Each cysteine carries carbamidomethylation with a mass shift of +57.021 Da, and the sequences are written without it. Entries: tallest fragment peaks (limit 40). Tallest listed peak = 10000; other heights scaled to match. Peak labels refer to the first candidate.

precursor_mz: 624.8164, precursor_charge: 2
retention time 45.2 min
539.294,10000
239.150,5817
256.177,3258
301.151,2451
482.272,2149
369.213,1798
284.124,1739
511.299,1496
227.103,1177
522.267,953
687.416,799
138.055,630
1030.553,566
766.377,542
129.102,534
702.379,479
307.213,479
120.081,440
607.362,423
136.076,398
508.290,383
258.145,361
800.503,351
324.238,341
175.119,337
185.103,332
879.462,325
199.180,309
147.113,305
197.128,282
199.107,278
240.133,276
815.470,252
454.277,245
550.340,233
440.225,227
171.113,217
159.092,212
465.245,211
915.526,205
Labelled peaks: y(7) at 687.416, y(10) at 1030.553, y(8) at 800.503, y(1) at 175.119, y(9) at 915.526
Sequences that fit: {"AM(+15.99)DDLGGTLALR": "90%"}
Molecular formula: C51H89N15O19S
Precursor error: +0.2 ppm
Share of listed intensity explained: 5%
Bonds covered: 5 of 11
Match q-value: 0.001
Residues whose order the peaks leave open: A1-M2, G6-L11

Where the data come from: Sample details: organism: Metallosphaera javensis; material: whole cells; treatment: none (host monoculture). Digestion of the proteins employed trypsin. Note that the data were acquired on Orbitrap Exploris 480 with HCD fragmentation.